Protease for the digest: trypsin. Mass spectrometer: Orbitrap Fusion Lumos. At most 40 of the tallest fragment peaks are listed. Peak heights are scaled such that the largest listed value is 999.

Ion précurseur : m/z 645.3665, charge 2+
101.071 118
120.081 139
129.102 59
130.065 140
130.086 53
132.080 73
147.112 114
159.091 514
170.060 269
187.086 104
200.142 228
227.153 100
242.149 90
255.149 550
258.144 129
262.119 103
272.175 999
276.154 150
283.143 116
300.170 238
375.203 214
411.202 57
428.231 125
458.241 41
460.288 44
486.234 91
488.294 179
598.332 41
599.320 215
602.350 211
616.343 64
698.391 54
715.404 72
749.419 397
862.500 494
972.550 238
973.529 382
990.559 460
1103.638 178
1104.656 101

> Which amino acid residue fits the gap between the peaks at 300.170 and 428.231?
With a residue mass of 128.059, glutamine (Q) matches the gap of 128.061.

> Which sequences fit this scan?
WLQLFNLVEK - 99%

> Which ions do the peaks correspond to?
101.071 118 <imm(Q)>
120.081 139 <imm(F)>
129.102 59 <y1-18>
130.065 140 <n/a>
130.086 53 <y1-17>
132.080 73 <n/a>
147.112 114 <y1>
159.091 514 <imm(W)>
170.060 269 <n/a>
187.086 104 <n/a>
200.142 228 <n/a>
227.153 100 <n/a>
242.149 90 <int LQ>
255.149 550 <n/a>
258.144 129 <y2-18>
262.119 103 <int FN>
272.175 999 <a2>
276.154 150 <y2>
283.143 116 <n/a>
300.170 238 <b2>
375.203 214 <int LFN>
411.202 57 <b3-17>
428.231 125 <b3>
458.241 41 <n/a>
460.288 44 <n/a>
486.234 91 <n/a>
488.294 179 <n/a>
598.332 41 <n/a>
599.320 215 <n/a>
602.350 211 <y5>
616.343 64 <n/a>
698.391 54 <n/a>
715.404 72 <n/a>
749.419 397 <y6>
862.500 494 <y7>
972.550 238 <y8-18>
973.529 382 <y8-17>
990.559 460 <y8>
1103.638 178 <y9>
1104.656 101 <n/a>

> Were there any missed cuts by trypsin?
No missed sites.

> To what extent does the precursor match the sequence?
m/z (calc) = 645.3663; error = +0.4 ppm.